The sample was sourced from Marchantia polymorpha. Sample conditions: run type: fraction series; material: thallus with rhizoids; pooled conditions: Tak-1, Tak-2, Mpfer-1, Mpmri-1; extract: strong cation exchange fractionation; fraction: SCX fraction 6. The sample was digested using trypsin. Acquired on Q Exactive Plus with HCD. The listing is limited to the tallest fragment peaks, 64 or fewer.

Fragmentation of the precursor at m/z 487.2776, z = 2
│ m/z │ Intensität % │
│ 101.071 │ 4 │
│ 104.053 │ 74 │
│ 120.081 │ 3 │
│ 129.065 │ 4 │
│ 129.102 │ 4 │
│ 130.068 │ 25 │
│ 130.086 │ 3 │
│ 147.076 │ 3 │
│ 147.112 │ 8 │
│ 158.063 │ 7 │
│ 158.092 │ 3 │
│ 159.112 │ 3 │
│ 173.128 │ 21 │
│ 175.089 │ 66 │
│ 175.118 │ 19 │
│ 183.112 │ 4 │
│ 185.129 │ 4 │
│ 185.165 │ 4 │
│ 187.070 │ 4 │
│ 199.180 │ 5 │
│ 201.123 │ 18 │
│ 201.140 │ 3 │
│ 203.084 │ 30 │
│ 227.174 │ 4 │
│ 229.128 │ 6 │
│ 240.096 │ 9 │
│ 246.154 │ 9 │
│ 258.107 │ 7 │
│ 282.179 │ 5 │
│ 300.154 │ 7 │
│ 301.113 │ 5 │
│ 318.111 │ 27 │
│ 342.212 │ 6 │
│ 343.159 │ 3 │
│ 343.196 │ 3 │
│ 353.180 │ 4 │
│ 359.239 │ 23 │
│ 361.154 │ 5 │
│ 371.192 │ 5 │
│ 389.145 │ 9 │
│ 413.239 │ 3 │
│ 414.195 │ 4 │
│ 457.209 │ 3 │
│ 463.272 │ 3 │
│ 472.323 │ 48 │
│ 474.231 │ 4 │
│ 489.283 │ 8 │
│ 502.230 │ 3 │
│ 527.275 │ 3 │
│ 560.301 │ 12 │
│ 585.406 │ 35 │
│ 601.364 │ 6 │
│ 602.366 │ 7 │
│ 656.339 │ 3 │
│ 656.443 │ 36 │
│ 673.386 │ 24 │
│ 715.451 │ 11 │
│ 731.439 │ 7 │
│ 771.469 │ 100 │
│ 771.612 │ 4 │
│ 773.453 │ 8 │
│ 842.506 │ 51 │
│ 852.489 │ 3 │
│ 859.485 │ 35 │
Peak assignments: 175.118 (y1), 246.154 (y2), 359.239 (y3), 472.323 (y4), 585.406 (y5), 656.443 (y6), 771.469 (y7), 842.506 (y8), 203.084 (b2), 318.111 (b3), 389.145 (b4), 502.230 (b5), 158.092 (y1-NH3), 229.128 (y2-NH3), 342.212 (y3-NH3), 413.239 (y8-NH3²⁺), 175.089 (a2), 361.154 (a4), 185.129 (internal AL), 187.070 (internal AD), 199.180 (internal LI-CO), 227.174 (internal LI), 258.107 (internal ADA), 300.154 (internal DAL), 371.192 (internal ADAL), 104.053 (Imm-M)
Matches: {"MADALIIAR": "99%"}
Modifications: none
Calculated monoisotopic mass: 972.5426 Da
Share of listed intensity explained: 67%
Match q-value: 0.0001